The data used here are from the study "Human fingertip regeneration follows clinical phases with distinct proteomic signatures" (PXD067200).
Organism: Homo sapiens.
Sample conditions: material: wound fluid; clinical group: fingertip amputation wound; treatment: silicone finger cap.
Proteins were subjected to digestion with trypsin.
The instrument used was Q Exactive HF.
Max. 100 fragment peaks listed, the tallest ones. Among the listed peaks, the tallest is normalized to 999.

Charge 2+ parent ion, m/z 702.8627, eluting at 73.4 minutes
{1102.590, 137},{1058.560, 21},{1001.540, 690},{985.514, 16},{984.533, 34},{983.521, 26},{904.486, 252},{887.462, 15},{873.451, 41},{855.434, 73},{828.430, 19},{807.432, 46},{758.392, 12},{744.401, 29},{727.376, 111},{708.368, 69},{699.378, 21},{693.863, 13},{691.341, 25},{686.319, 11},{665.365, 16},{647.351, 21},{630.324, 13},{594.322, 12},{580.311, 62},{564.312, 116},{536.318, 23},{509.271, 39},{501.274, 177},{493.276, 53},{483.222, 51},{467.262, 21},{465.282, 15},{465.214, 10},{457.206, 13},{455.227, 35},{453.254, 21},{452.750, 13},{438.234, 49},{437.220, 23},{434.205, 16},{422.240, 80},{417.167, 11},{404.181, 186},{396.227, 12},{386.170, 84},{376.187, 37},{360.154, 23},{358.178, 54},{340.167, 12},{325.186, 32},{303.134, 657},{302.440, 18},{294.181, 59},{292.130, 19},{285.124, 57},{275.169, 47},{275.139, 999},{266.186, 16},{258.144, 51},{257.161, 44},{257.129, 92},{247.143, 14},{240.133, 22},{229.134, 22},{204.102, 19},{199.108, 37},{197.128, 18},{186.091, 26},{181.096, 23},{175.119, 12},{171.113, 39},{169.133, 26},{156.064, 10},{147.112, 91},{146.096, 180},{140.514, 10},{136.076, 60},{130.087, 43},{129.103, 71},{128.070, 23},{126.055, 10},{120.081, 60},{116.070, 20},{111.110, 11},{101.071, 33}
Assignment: (+26.02)-EFTPPVQAAYQK
Conf.: 85%
Close rivals: none
Backbone bonds with an ion: 11 of 11
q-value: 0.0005
Organism: Homo sapiens
Precursor neutral mass: 1403.711 Da
Ion assignments: 147.112 [y_1], 275.169 [y_2], 438.234 [y_3], 509.271 [y_4], 580.311 [y_5], 708.368 [y_6], 807.432 [y_7], 904.486 [y_8], 452.750 [y_8++], 1001.540 [y_9], 501.274 [y_9++], 1102.590 [y_10], 156.064 [b_1], 303.134 [b_2], 404.181 [b_3], 129.103 [y_1-H2O], 130.087 [y_1-NH3], 257.161 [y_2-H2O], 258.144 [y_2-NH3], 691.341 [y_6-NH3], 887.462 [y_8-NH3], 285.124 [b_2-H2O], 386.170 [b_3-H2O], 483.222 [b_4-H2O], 128.070 [a_1], 275.139 [a_2], 376.187 [a_3], 169.133 [int PV-CO], 171.113 [int TP-CO], 181.096 [int TP-H2O], 197.128 [int PV], 199.108 [int TP], 292.130 [int YQ], 294.181 [int PPV], 325.186 [int PVQ], 422.240 [int PPVQ], 434.205 [int QAAY], 467.262 [int PVQAA], 493.276 [int PPVQA], 564.312 [int PPVQAA], 630.324 [int PVQAAY], 101.071 [Q immonium], 120.081 [F immonium], 136.076 [Y immonium]